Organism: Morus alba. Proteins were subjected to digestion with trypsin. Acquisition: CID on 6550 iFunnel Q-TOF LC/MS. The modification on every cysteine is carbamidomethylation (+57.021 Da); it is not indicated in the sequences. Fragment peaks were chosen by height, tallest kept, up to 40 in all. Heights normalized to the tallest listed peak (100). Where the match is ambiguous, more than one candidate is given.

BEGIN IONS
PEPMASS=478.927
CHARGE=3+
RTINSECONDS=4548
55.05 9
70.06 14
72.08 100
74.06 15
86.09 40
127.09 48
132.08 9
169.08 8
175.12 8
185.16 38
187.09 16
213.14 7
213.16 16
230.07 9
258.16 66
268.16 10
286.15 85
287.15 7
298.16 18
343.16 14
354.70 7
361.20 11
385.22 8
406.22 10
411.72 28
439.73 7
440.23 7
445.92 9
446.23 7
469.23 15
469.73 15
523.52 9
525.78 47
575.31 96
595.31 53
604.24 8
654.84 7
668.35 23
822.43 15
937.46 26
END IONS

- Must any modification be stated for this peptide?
  No, none.

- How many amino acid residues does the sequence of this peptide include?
  Residue count: 12.

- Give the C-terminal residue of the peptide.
  R = arginine.

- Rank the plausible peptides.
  {"VWVLDGGLPHWR": 0.99}

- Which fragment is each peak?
  y1 175.12
y2 361.20
y4 595.31
y4(2+) 298.16
y5(2+) 354.70
y7 822.43
y7(2+) 411.72
y8 937.46
y8(2+) 469.23
y9(2+) 525.78
y10(2+) 575.31
y11(2+) 668.35
b2 286.15
a2 258.16
int VL-28 185.16
int VL 213.16
int DGG 230.07
int GLP 268.16
int LDGG 343.16
immonium P 70.06
immonium V 72.08
immonium L/I 86.09
y8(2+) 13C 469.73